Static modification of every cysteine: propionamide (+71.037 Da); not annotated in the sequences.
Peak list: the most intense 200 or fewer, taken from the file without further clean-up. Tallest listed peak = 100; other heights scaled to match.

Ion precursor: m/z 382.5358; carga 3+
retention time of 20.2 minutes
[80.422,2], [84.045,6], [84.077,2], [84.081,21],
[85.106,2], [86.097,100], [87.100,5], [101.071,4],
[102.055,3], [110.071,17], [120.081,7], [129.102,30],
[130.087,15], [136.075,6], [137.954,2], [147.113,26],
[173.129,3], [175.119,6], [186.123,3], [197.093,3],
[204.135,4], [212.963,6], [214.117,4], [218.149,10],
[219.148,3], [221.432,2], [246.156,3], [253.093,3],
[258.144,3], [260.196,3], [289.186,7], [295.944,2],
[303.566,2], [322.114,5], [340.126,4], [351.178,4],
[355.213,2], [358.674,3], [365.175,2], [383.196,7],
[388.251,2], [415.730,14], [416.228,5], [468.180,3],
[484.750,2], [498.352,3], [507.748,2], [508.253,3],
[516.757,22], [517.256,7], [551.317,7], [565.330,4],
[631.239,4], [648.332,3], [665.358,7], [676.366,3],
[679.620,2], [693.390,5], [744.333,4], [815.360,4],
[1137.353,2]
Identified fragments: [(147.113, "y1"), (218.149, "y2"), (289.186, "y3"), (565.330, "y5"), (693.390, "y6"), (415.730, "y7++"), (516.757, "y9++"), (744.333, "b6"), (129.102, "y1-H2O"), (130.087, "y1-NH3"), (676.366, "y6-NH3"), (507.748, "y9-H2O++"), (173.129, "a2"), (253.093, "internal-DH"), (322.114, "internal-SDH-H2O"), (340.126, "internal-SDH"), (468.180, "internal-SDHQ"), (84.045, "imm(Q-NH3)"), (84.081, "imm(K-NH3)"), (86.097, "imm(L/I)"), (101.071, "imm(Q)"), (110.071, "imm(H)"), (136.075, "imm(Y)"), (87.100, "imm(L/I) M+1"), (416.228, "y7++ M+1"), (517.256, "y9++ M+1")]
First choice: ISDHQYLAAK, confident, 99%
PTMs: none
Monoisotopic mass: 1144.5877 Da
Error: -1.8 ppm
Explained intensity: 73%
Backbone bonds with an ion: 8 of 9
Protein's organism: Bos taurus
Neutral mass: 1144.586 Da
Peptide ends: one end was not made by the enzyme
Stretches of unproven order: S2-D3

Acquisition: The sample analysed here came from Bos taurus. Experimental condition: strain: German Holstein; material: kidney cortex and medulla; medium: total mixed ration, 15% crude protein. Cleaved with trypsin. MS used: Q Exactive HF.